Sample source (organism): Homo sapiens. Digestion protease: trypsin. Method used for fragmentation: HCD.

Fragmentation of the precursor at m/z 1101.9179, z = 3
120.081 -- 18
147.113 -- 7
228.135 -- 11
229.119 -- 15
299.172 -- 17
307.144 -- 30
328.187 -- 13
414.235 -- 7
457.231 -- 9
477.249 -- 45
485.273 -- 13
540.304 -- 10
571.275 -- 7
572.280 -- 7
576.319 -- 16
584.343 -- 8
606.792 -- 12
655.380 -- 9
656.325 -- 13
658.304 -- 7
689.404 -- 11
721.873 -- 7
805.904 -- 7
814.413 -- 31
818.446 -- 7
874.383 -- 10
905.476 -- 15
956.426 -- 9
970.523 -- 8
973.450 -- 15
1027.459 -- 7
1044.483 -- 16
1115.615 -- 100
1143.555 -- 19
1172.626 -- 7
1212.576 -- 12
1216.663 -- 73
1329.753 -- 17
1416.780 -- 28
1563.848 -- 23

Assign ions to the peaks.
- 147.113: y1 +K
- 307.144: y2 +C[Carbamidomethyl]
- 477.249: y4 +GL
- 576.319: y5 +V
- 689.404: y6 +L
- 818.446: y7 +E
- 905.476: y8 +S
- 1115.615: y10 +PL
- 1216.663: y11 +T
- 1329.753: y12 +I
- 1416.780: y13 +S
- 1563.848: y14 +F
- 229.119: b2 +LD
- 328.187: b3 +V
- 457.231: b4 +E
- 571.275: b5 +N
- 658.304: b6 +S
- 874.383: b8 +SE
- 973.450: b9 +V
- 1044.483: b10 +A
- 1143.555: b11 +V
- 956.426: b9-17
- 1027.459: b10-17
- 1212.576: b12-18
- 228.135: internal LN
- 299.172: internal LNA
- 414.235: internal SVLN
- 540.304: internal PLSEL
- 120.081: imm F

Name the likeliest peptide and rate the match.
LDVENSSEVAVSVLNALFSITPLSELVGLC[Carbamidomethyl]K
Confidence in the match: 99%